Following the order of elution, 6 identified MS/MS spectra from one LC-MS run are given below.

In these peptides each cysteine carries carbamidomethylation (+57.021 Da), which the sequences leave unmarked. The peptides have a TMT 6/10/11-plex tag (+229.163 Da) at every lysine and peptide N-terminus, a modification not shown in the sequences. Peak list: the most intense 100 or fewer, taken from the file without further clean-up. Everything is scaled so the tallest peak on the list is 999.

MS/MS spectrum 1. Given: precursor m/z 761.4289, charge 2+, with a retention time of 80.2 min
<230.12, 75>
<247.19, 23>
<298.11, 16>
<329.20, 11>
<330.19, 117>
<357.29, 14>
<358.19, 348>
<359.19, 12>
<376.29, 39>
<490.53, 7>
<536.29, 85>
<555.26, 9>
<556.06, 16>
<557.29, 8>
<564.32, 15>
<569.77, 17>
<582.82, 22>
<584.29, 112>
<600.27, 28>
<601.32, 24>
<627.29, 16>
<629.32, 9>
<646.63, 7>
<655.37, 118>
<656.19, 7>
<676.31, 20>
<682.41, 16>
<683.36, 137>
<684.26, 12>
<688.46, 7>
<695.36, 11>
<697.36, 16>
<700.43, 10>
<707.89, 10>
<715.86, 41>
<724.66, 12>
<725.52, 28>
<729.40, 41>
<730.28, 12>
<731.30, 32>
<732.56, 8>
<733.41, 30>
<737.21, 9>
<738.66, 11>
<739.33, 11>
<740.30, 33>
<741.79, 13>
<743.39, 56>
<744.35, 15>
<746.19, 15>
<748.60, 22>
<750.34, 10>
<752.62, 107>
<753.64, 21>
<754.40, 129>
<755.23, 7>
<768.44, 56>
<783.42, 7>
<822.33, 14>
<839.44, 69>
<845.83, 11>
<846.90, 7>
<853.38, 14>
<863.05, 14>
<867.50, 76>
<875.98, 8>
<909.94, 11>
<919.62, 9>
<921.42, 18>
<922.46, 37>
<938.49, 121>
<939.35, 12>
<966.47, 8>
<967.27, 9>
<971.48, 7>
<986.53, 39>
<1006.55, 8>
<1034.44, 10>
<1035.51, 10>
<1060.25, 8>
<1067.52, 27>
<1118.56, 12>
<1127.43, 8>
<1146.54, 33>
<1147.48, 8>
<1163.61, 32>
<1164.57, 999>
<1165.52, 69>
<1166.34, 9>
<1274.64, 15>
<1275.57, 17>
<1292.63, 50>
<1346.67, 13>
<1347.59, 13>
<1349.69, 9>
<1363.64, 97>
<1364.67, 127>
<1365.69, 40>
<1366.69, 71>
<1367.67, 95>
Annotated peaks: 330.19: a1 | 358.19: b1 | 376.29: y1 | 536.29: y2 | 582.82: y8^2 | 584.29: b3 | 655.37: b4 | 656.19: b4 13C | 683.36: y3 | 684.26: y3 13C | 752.62: precursor-H2O^2 | 754.40: y4 | 755.23: y4 13C | 768.44: b5 | 839.44: b6 | 867.50: y5 | 938.49: y6 | 939.35: y6 13C | 986.53: b7 | 1067.52: y7 | 1146.54: b8 | 1147.48: b8 13C | 1164.57: y8 | 1165.52: y8 13C
Top candidate: QPEAIAFCK
Probability: 0.99
Chemical formula: C63[13C]8H114N14[15N]2O18S
Calculated monoisotopic mass: 1520.8427 Da
Precursor error: +0.4 ppm
Bonds covered: 8 of 8
Species: Homo sapiens
Stretches of unproven order: none

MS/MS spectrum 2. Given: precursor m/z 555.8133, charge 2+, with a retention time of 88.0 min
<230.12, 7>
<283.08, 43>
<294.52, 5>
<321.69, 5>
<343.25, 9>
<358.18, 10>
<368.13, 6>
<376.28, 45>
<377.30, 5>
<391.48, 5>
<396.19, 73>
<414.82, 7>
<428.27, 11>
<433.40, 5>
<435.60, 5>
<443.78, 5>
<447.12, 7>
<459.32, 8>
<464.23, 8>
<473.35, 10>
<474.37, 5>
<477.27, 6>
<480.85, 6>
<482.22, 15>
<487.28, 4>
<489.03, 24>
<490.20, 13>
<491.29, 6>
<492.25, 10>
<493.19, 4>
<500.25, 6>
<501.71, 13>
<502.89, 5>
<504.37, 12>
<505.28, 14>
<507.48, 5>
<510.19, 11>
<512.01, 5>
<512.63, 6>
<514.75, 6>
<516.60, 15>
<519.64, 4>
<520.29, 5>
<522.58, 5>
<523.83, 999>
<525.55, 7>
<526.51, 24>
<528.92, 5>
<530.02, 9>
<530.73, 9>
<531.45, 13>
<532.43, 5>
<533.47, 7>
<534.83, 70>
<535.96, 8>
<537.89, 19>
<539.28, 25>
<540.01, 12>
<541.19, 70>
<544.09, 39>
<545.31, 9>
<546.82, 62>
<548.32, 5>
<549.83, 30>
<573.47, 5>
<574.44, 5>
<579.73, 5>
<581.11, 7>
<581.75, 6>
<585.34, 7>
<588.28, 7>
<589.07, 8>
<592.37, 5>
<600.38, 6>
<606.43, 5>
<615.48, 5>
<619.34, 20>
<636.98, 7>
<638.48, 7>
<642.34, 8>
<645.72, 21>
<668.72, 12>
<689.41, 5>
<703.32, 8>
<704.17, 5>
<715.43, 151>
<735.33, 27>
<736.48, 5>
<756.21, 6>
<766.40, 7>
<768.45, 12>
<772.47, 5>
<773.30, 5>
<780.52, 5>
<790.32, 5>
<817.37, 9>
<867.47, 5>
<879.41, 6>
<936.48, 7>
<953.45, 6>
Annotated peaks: 546.82: precursor-H2O^2
Top candidate: LFEM(ox)LGR
Probability: 0.90
Chemical formula: C47[13C]4H84N11[15N]O13S
Calculated monoisotopic mass: 1109.6106 Da
Precursor error: +1.3 ppm
Bonds covered: 0 of 6
Species: Homo sapiens
Stretches of unproven order: L1-R7

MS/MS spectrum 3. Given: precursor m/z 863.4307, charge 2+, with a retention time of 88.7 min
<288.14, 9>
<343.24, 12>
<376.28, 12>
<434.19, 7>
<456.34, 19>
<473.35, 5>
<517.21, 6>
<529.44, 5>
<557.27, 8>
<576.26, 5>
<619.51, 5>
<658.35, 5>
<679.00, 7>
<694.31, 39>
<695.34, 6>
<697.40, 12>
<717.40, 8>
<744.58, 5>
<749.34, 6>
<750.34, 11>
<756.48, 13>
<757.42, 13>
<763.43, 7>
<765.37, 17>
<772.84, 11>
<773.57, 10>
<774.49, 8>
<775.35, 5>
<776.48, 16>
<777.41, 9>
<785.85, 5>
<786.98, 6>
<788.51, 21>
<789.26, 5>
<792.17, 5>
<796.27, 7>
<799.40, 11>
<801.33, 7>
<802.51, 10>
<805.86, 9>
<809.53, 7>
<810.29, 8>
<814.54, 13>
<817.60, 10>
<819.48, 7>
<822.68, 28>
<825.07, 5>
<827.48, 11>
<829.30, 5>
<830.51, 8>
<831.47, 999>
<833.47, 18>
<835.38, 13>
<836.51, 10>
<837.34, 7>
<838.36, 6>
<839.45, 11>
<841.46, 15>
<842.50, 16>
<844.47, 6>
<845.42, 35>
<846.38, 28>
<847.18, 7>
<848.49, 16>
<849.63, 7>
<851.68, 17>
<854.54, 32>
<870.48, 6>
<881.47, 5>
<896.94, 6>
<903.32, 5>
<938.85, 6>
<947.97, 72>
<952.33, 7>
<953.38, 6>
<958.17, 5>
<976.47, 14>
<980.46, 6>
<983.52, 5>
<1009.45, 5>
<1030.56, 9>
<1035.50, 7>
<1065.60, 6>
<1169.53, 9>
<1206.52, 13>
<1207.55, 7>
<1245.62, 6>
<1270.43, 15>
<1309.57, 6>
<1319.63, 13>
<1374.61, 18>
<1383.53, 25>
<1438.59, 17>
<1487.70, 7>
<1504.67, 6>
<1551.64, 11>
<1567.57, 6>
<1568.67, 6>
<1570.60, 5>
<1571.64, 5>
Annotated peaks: 831.47: b5-NH3 | 854.54: precursor-H2O^2 | 1383.53: y11
Top candidate: ILTCMQGM(ox)EEIR
Probability: 0.90
Chemical formula: C68[13C]4H125N18[15N]O23S3
Calculated monoisotopic mass: 1724.8462 Da
Precursor error: +0.4 ppm
Bonds covered: 1 of 11
Species: Homo sapiens
Stretches of unproven order: L2-R12

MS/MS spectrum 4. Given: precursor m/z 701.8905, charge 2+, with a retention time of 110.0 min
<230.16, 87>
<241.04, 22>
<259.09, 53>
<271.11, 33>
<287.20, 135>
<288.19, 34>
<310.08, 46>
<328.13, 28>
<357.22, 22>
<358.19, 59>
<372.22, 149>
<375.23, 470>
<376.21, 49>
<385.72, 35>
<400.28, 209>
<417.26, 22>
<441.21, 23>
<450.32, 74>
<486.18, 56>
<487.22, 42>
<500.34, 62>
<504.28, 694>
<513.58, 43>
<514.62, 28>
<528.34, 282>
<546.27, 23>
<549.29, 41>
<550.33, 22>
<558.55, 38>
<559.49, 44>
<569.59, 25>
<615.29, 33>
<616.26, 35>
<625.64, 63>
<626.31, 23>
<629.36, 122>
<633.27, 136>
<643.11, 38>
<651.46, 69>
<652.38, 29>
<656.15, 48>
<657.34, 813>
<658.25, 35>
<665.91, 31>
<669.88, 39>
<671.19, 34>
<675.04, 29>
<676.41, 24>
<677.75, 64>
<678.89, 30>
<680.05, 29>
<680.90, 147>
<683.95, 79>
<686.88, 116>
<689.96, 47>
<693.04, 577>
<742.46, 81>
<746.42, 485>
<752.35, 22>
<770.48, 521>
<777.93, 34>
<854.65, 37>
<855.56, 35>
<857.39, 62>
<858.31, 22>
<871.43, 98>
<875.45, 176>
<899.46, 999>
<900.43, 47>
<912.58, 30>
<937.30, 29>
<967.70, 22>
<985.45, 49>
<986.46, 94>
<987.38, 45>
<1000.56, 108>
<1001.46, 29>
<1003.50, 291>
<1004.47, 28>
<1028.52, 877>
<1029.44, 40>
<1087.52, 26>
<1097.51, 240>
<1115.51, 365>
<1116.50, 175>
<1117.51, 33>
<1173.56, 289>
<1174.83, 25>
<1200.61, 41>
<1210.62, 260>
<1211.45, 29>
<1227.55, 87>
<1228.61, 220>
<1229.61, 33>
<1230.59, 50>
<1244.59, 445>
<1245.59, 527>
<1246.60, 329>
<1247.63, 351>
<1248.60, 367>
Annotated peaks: 259.09: a1 | 287.20: b1 | 288.19: y2 | 357.22: y3-H2O | 358.19: y3-NH3 | 372.22: a2 | 375.23: y3 | 376.21: y3 13C | 400.28: b2 | 500.34: a3 | 504.28: y4 | 528.34: b3 | 615.29: y5-H2O | 616.26: y5-NH3 | 629.36: a4 | 633.27: y5 | 657.34: b4 | 658.25: b4 13C | 693.04: precursor-H2O^2 | 742.46: a5 | 746.42: y6 | 752.35: b5-H2O | 770.48: b5 | 857.39: y7-H2O | 875.45: y7 | 899.46: b6 | 900.43: b6 13C | 985.45: y8-H2O | 986.46: y8-NH3 | 987.38: y8-NH3 13C | 1000.56: a7 | 1003.50: y8 | 1004.47: y8 13C | 1028.52: b7 | 1029.44: b7 13C | 1097.51: b8-H2O | 1115.51: b8 | 1210.62: b9-H2O | 1211.45: b9-H2O 13C | 1228.61: b9 | 1229.61: b9 13C
Top candidate: GLQEIEESLR
Probability: 0.99
Chemical formula: C57[13C]4H104N15[15N]O21
Calculated monoisotopic mass: 1401.7666 Da
Precursor error: -0.1 ppm
Bonds covered: 9 of 9
Species: Homo sapiens
Stretches of unproven order: none

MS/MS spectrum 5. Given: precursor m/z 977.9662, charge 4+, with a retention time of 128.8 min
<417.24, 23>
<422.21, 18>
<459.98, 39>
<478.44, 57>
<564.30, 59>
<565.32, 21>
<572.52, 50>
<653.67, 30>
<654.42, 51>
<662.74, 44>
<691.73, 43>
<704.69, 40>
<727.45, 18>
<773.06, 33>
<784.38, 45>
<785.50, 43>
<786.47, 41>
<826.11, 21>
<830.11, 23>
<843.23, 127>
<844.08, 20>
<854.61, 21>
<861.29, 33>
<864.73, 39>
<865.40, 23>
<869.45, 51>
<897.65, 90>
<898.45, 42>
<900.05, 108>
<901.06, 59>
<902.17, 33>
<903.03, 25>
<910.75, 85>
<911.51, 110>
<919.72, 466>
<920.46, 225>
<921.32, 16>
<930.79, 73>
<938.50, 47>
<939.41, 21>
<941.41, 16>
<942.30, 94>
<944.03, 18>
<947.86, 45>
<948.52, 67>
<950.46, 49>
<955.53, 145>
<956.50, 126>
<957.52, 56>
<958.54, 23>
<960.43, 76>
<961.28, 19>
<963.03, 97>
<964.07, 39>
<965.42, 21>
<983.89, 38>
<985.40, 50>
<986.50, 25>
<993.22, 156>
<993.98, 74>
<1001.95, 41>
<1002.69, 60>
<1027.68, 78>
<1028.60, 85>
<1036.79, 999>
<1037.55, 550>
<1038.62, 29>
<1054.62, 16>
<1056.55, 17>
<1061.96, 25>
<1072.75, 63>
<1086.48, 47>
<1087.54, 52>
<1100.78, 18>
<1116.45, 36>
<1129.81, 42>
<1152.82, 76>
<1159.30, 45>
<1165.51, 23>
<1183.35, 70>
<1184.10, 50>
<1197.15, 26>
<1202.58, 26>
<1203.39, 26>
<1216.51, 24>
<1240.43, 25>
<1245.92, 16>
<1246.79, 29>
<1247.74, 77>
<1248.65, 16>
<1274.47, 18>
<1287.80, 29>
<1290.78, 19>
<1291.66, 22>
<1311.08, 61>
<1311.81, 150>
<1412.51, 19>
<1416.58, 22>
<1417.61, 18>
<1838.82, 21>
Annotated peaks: 417.24: y3 | 564.30: y4 | 565.32: y4 13C | 784.38: y6 | 843.23: b12^2 | 900.05: b13^2 | 910.75: y16-H2O^2 or y16-NH3^2 | 919.72: y16^2 | 963.03: y17^2 | 985.40: y8 | 986.50: y8 13C | 993.22: b14^2 | 1036.79: b15^2 | 1086.48: y9 | 1416.58: y12 | 1417.61: y12 13C
Top candidate: RPYTGNPQYTYNNWSPPVQSNETSNGYFLER
Probability: 0.99
Chemical formula: C172[13C]4H251N46[15N]O55
Calculated monoisotopic mass: 3907.8393 Da
Precursor error: -0.9 ppm
Bonds covered: 10 of 30
Species: Homo sapiens
Stretches of unproven order: R1-N12, P16-Q19, S20-E22, S24-N25, G26-Y27, L29-R31

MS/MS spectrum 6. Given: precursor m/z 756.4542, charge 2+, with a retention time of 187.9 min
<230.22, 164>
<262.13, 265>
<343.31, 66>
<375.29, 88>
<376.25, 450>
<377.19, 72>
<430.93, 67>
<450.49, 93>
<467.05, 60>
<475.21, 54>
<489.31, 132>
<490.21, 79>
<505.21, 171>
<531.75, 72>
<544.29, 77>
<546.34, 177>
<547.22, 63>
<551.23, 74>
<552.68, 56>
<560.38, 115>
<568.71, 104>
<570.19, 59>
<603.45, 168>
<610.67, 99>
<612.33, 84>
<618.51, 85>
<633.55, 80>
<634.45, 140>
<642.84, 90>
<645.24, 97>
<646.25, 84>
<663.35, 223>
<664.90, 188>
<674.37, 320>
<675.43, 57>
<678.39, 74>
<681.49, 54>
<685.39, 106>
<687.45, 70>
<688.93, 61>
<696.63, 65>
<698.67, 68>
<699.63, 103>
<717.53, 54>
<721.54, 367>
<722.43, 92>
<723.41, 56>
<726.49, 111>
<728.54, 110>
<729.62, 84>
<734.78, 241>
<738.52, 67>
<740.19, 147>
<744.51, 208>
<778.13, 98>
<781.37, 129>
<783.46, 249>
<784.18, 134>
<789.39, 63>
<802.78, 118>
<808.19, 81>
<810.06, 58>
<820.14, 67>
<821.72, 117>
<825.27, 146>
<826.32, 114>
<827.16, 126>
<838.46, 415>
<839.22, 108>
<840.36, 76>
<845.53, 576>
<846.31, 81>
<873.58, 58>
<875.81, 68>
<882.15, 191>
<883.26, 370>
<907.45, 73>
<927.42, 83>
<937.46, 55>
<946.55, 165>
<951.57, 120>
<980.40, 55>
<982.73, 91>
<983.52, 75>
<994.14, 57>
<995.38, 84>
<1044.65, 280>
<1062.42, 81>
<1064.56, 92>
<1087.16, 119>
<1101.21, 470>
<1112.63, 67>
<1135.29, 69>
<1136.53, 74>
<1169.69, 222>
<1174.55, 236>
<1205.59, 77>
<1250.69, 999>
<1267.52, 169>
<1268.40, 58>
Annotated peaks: 262.13: y2 | 343.31: b1 | 377.19: y3 | 544.29: y5-NH3 | 674.37: y6 | 675.43: y6 13C | 789.39: y7 | 838.46: b6 | 951.57: b7 | 1064.56: b8 | 1112.63: y10 | 1169.69: y11 | 1250.69: b10
Top candidate: LGPLLDILADSR
Probability: 0.99
Chemical formula: C65[13C]4H119N16[15N]O20
Calculated monoisotopic mass: 1510.8922 Da
Precursor error: +1.1 ppm
Bonds covered: 8 of 11
Species: Homo sapiens
Stretches of unproven order: P3-L5, S11-R12

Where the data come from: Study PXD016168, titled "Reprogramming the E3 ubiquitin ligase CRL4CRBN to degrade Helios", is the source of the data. Biological source: Homo sapiens. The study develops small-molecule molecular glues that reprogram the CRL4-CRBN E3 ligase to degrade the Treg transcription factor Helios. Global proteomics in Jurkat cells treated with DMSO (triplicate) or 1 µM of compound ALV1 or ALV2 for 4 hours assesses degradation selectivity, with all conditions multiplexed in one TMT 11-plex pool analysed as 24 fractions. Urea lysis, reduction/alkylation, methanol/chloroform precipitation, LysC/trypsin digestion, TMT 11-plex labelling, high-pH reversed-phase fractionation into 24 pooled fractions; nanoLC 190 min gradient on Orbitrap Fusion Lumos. Recorded for this sample: run type: fraction series; strain: Jurkat; material: cells; health: T-cell acute lymphoblastic leukemia cell line; time: 4 hours; tmt channels: vehicle (DMSO) x3, ALV1 1 µM, ALV2 1 µM; fraction: 5. The peptides come from proteins digested with trypsin. The fragmentation method was CID, and the measurements were made on Orbitrap Fusion Lumos. Fragment m/z values are accurate only to about 0.5.